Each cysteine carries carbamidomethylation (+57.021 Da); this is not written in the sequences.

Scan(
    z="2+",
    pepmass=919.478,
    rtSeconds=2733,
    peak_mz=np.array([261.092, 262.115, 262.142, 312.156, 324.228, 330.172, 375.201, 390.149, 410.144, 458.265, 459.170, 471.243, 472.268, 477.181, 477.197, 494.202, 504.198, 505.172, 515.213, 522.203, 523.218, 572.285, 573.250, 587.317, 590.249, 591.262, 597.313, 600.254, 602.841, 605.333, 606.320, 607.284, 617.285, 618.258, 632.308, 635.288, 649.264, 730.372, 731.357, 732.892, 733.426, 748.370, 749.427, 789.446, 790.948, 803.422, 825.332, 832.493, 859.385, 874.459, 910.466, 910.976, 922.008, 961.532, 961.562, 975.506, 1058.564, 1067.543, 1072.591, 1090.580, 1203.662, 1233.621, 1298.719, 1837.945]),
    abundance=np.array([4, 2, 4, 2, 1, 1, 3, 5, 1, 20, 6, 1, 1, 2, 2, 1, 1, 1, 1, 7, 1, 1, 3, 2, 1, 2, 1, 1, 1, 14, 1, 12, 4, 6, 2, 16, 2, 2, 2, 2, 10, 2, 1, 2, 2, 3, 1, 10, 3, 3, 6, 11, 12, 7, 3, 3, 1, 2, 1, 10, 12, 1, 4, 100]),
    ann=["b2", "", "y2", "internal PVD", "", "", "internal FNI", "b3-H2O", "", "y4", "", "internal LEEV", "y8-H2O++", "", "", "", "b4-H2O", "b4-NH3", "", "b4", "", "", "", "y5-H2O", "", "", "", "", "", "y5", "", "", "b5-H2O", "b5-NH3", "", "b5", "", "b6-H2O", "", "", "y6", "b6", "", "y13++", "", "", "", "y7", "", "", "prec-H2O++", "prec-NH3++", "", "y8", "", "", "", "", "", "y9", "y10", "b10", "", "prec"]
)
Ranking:
#1 EMFNILEEVKFPVDK | 0.99
Share of listed intensity explained: 74%
Bond coverage: 10 of 14
Neutral mass: 1836.941 Da

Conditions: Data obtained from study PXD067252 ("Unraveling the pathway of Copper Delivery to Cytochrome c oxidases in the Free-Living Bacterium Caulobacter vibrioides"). Sample: Caulobacter vibrioides NA1000. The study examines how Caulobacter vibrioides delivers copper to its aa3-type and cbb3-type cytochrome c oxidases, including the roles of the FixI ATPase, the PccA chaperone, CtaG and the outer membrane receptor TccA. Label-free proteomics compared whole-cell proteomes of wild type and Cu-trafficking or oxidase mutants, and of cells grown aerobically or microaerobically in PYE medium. Recorded for this sample: strain: NA1000; material: whole cells. The proteins had been digested by trypsin. The instrument used was timsTOF Pro.